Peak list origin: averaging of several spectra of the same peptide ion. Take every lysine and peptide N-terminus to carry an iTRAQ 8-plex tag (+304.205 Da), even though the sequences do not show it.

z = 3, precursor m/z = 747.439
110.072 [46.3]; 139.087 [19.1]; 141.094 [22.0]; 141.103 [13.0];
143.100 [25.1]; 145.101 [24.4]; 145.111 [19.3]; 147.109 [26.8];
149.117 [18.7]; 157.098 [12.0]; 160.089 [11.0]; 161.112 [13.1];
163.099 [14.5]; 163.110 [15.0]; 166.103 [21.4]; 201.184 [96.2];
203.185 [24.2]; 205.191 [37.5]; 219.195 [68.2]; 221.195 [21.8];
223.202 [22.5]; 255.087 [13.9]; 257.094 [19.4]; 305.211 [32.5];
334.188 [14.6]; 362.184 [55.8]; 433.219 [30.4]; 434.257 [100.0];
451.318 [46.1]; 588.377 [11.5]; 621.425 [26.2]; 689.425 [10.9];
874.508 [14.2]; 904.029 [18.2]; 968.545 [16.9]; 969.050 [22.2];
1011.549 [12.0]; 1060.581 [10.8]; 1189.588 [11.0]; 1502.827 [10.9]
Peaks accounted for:
451.318  y1
621.425  y3
904.029  y11++
434.257  b1
305.211  intact tag
Best hit: EPIKNEANN[Deamidated]GLK (75%); alternatively EPIKN[Deamidated]EANNGLK (10%); alternatively EPIKNEAN[Deamidated]NGLK (5%)
Too few site-determining ions to place the modification firmly.
Protein match: Peptidyl-prolyl cis-trans isomerase B (ppiB, P23869)

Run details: Taxonomy: Escherichia coli. The technique used to fragment the peptides was HCD.